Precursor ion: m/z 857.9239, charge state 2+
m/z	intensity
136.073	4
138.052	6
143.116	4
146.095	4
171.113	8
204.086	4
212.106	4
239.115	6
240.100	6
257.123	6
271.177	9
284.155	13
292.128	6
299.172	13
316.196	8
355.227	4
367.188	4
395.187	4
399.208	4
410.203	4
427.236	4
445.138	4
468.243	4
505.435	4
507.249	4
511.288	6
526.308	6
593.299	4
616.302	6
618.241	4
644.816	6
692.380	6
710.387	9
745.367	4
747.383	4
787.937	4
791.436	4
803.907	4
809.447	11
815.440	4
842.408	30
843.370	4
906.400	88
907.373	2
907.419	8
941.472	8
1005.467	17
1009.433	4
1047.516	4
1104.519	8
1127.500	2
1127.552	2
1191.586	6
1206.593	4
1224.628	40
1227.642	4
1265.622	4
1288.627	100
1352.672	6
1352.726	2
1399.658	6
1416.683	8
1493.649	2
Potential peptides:
* GLQQPSVVPEETM[+15.9949]QR	confident, 99%
Modifications: oxidation on M13 | Theoretical neutral mass: 1713.8356 Da | Matched intensity: 71% | Bonds covered: 8 of 14 | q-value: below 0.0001 | Order taken from the database: G1-L2, P9-T12, M13-R15
Fragment annotation: 906.400 -> y7 | 1005.467 -> y8 | 1104.519 -> y9 | 1191.586 -> y10 | 1288.627 -> y11 | 644.816 -> y11 2+ | 1416.683 -> y12 | 171.113 -> b2 | 299.172 -> b3 | 427.236 -> b4 | 710.387 -> b7 | 809.447 -> b8 | 1265.622 -> b12 | 616.302 -> y5-CH4SO | 842.408 -> y7-CH4SO | 941.472 -> y8-CH4SO | 1224.628 -> y11-CH4SO | 1399.658 -> y12-NH3 | 410.203 -> b4-NH3 | 507.249 -> b5-NH3 | 593.299 -> b6-H2O | 692.380 -> b7-H2O | 791.436 -> b8-H2O | 143.116 -> a2 | 271.177 -> a3

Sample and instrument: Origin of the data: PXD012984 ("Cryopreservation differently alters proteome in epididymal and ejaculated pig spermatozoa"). Sample organism: Sus scrofa domesticus. Sperm pellets extracted in urea/thiourea/CHAPS buffer, cleaned by 1D SDS-PAGE, in-gel trypsin digestion; nanoLC C18 180 min gradient on TripleTOF 5600, data-dependent acquisition for the spectral library and SWATH for quantification. Experimental condition: material: spermatozoa. Protease: trypsin. The peptides were measured on TripleTOF 5600.